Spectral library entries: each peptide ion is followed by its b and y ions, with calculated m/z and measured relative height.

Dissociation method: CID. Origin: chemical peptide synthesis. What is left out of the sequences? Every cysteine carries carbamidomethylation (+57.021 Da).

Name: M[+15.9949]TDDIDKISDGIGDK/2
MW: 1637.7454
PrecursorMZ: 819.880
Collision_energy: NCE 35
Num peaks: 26
319.161 222 y3
432.245 37 y4
479.144 185 b4
489.267 999 y5
580.812 74 y11^2+
592.228 111 b5
604.294 148 y6
638.325 148 y12^2+
689.314 111 b13^2+
691.326 777 y7
695.838 148 y13^2+
707.255 259 b6
746.362 74 y14^2+
804.410 444 y8
835.350 74 b7
932.505 555 y9
948.434 296 b8
1035.466 74 b9
1047.532 518 y10
1150.493 740 b10
1160.616 222 y11
1207.515 37 b11
1275.643 222 y12
1320.599 148 b12
1390.670 111 y13
1492.647 185 b14

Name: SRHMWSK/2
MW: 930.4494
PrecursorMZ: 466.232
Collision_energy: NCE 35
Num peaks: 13
147.113 222 y1
234.145 389 y2
244.140 222 b2
349.663 278 b5^2+
381.199 278 b3
393.179 611 b6^2+
420.224 721 y3
422.716 222 y6^2+
512.240 500 b4
551.265 166 y4
688.324 222 y5
698.319 999 b5
785.351 777 b6

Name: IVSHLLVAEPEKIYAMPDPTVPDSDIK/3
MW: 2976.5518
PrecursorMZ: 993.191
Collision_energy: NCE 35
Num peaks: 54
375.224 10 y3
437.251 10 b4
462.256 40 y4
486.256 50 y9^2+
550.335 40 b5
577.283 20 y5
592.296 80 y11^2+
594.835 10 b11^2+
657.816 70 y12^2+
658.882 60 b12^2+
663.419 70 b6
674.336 410 y6
693.334 20 y13^2+
715.424 70 b13^2+
762.487 180 b7
773.404 50 y7
796.956 100 b14^2+
831.408 50 y15^2+
832.475 440 b15^2+
833.524 490 b8
874.452 50 y8
895.456 40 y16^2+
897.995 949 b16^2+
946.521 100 b17^2+
959.977 100 y17^2+
962.567 539 b9
971.504 450 y9
1004.035 20 b18^2+
1008.503 60 y18^2+
1052.561 30 b19^2+
1059.620 40 b10
1073.025 50 y19^2+
1086.531 70 y10
1103.085 20 b20^2+
1108.543 90 y20^2+
1152.619 629 b21^2+
1158.077 50 y21^2+
1183.584 999 y11
1188.662 60 b11
1214.619 120 y22^2+
1258.659 30 b23^2+
1271.161 20 y23^2+
1302.175 20 b24^2+
1314.625 120 y12
1316.757 40 b12
1359.688 50 b25^2+
1383.207 10 y25^2+
1385.662 120 y13
1416.230 20 b26^2+
1429.841 20 b13
1548.725 30 y14
1592.905 20 b14
1663.942 50 b15
1794.982 120 b16

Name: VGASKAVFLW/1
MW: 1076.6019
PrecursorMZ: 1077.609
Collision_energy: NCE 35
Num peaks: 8
443.261 40 b5
514.298 70 b6
613.367 200 b7
760.435 280 b8
763.450 20 y6
850.482 20 y7
873.519 999 b9
921.519 10 y8

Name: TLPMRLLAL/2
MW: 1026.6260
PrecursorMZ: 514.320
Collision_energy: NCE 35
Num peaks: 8
203.139 40 y2
215.139 80 b2
407.254 999 y7^2+
413.254 10 b7^2+
448.773 100 b8^2+
813.502 290 y7
825.502 80 b7
896.539 20 b8

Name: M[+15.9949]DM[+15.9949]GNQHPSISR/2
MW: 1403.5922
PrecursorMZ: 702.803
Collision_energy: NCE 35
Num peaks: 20
262.151 60 y2
263.070 20 b2
375.235 30 y3
410.105 20 b3
462.267 50 y4
498.254 10 y9^2+
559.320 999 y5
571.772 599 y10^2+
581.169 30 b5
629.286 30 y11^2+
696.379 180 y6
709.228 10 b6
824.437 60 y7
846.287 410 b7
938.480 30 y8
943.340 10 b8
995.502 70 y9
1030.372 10 b9
1143.456 60 b10
1230.488 20 b11

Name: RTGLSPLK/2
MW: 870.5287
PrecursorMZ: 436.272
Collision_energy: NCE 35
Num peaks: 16
147.113 250 y1
214.634 10 b4^2+
258.156 10 b2
260.197 50 y2
306.677 80 b6^2+
315.178 30 b3
357.250 250 y3
358.221 50 y7^2+
363.219 20 b7^2+
428.262 180 b4
444.282 30 y4
515.294 549 b5
612.346 20 b6
614.387 30 y6
715.435 50 y7
725.430 999 b7